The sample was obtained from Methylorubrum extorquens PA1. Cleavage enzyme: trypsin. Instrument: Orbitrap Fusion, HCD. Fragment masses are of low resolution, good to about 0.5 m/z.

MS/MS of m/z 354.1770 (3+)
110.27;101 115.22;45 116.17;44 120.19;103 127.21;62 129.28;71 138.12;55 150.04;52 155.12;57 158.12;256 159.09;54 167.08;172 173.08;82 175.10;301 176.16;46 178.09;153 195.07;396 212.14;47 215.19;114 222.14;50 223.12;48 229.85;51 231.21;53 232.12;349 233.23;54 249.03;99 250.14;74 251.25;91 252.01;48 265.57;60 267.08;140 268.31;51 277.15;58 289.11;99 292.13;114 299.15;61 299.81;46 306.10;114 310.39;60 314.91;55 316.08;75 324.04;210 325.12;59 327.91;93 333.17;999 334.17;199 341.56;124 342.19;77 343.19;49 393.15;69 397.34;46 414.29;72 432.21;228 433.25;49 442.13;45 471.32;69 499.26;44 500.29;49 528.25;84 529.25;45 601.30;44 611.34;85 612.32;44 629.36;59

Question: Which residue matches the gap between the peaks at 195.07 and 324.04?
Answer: That is a gap of 128.97, so it matches glutamate (E) (residue mass 129.04).

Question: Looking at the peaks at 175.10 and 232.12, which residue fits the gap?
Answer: The match is glycine (G): gap 57.02, residue mass 57.02.

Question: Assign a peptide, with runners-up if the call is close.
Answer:
* GHEFGTVTGR	secure, 99%

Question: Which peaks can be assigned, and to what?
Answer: 175.10 [y1]; 232.12 [y2]; 333.17 [y3]; 432.21 [y4]; 267.08 [y5²⁺]; 195.07 [b2]; 324.04 [b3]; 528.25 [b5]; 158.12 [y1-NH3]; 215.19 [y2-NH3]; 167.08 [a2 or y3²⁺]; 306.10 [b3-H2O or b6-H2O²⁺]; 120.19 [immonium F]; 433.25 [y4 iso1]